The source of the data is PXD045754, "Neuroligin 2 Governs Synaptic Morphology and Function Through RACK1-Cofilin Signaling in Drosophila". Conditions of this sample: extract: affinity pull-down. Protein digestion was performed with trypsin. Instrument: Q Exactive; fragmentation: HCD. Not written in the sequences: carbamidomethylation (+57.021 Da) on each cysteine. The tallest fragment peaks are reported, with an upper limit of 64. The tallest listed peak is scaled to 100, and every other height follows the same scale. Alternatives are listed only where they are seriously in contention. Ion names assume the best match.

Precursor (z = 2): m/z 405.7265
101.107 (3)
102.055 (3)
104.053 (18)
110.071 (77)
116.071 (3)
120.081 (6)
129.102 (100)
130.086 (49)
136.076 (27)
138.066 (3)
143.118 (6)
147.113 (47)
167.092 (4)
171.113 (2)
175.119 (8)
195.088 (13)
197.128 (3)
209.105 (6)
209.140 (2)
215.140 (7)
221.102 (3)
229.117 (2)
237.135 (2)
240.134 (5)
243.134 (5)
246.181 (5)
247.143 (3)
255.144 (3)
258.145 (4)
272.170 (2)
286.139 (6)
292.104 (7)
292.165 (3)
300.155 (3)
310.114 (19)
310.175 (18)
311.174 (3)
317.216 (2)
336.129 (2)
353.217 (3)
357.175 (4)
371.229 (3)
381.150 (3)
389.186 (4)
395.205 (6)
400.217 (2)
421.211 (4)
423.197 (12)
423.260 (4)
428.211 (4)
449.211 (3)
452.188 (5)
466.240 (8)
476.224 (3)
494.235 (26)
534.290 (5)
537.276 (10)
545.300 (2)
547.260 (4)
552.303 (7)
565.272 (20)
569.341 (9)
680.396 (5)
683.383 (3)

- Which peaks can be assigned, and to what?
  immonium K at 101.11, immonium H at 110.07, y1-H2O at 129.10, y1-NH3 at 130.09, int(AV-CO) at 143.12, y1 at 147.11, a2 at 167.09, int(AV) at 171.11, b2 at 195.09, int(DL) at 229.12, y2 at 246.18, int(GDL) at 286.14, b3-H2O at 292.10, int(DLA) at 300.16, b3 at 310.11, y3 at 317.22, int(GDLA) at 357.18, y4-NH3 at 371.23, a4 at 395.21, b4 at 423.20, a5 at 466.24, b5-H2O at 476.22, b5 at 494.24, a6 at 537.28, b6-H2O at 547.26, b6 at 565.27

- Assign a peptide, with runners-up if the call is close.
  HGDLAAVK [almost certain]

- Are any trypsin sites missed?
  No site was missed.

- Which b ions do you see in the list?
  b2, b3, b4, b5 and b6.

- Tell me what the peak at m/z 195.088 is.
  At m/z 195.088: b2, corresponding to the first 2 residues (HG), charge 1+.